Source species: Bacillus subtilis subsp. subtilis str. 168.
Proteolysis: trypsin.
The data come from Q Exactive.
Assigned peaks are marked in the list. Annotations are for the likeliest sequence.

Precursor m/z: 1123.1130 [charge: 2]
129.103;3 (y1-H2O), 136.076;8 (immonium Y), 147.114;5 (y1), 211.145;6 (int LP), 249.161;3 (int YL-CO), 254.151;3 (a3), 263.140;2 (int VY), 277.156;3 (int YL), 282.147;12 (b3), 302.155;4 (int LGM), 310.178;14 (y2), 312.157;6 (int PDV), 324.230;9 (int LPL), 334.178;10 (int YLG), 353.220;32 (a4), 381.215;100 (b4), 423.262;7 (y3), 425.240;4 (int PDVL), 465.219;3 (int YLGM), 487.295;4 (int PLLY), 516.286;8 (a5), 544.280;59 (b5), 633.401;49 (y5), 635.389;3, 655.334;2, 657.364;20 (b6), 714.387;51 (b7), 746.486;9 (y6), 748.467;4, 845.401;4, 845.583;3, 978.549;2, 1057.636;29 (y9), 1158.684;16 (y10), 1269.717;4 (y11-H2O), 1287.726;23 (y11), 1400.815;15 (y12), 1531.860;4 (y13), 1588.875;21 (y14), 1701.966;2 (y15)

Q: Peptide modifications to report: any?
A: Modified: yes (cyclisation to pyroglutamate on the N-terminus).

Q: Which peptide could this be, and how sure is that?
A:
  [Gln->pyro-Glu]-QAVVYLGMIETPDVLPLLYK (very strong)

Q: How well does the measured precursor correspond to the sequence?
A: A theoretical m/z of 1123.1131 puts the error at -0.1 ppm.

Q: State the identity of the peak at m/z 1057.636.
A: The m/z 1057.636 peak is y9, meaning the last 9 residues (PDVLPLLYK), charge 1+.

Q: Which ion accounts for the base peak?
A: The signal at m/z 381.215 is annotated b4: the first 4 residues (QAVV), charge 1+.